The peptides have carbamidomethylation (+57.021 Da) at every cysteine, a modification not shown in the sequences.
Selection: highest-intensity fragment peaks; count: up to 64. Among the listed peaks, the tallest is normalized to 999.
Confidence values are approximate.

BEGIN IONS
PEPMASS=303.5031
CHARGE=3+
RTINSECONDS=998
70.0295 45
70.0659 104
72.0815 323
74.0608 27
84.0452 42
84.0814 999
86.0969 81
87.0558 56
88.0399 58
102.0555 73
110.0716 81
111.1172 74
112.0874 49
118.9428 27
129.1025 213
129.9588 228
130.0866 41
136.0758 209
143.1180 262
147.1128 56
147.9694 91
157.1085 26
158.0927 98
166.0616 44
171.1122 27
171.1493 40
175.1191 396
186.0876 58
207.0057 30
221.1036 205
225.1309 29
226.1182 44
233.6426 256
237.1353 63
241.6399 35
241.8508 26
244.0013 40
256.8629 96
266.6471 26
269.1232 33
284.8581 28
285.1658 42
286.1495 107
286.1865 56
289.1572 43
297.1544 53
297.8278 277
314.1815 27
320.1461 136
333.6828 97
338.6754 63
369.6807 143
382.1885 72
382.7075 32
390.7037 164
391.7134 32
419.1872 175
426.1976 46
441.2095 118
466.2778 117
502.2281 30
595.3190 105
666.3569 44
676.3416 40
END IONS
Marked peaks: 175.1191 [y1], 466.2778 [y3], 233.6426 [y3++], 595.3190 [y4], 666.3569 [y5], 333.6828 [y5++], 390.7037 [y6++], 314.1815 [b3], 157.1085 [y1-H2O], 158.0927 [y1-NH3], 289.1572 [y4-H2O++], 382.1885 [y6-NH3++], 226.1182 [b2-NH3], 297.1544 [b3-NH3], 426.1976 [b4-NH3], 286.1865 [a3], 297.8278 [parent-NH3+++], 84.0452 [imm(E-H2O)], 84.0814 [imm(K-NH3)], 87.0558 [imm(N)], 102.0555 [imm(E)], 112.0874 [imm(R-NH3)], 136.0758 [imm(Y)]
Best candidate: KNAEYKR
Estimated confidence: 0.98
Elemental formula: C39H65N13O12
Calculated mass: 907.4876 Da
Precursor error: -0.1 ppm
Bonds covered: 5 of 6
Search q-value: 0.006
From protein: Splicing factor 3A subunit 3 (SF3A3, Q12874)
Protein's organism: Homo sapiens
Precursor neutral mass: 907.487 Da
Residues whose order the peaks leave open: Y5-K6

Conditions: Sampled organism(s): Homo sapiens. Sample conditions: material: anti-Flag immunoprecipitate from whole-cell lysate; extract: Flag affinity pull-down, SDS-PAGE gel bands. Digestion of the proteins employed trypsin. Fragmentation by HCD; spectra measured on Q Exactive HF.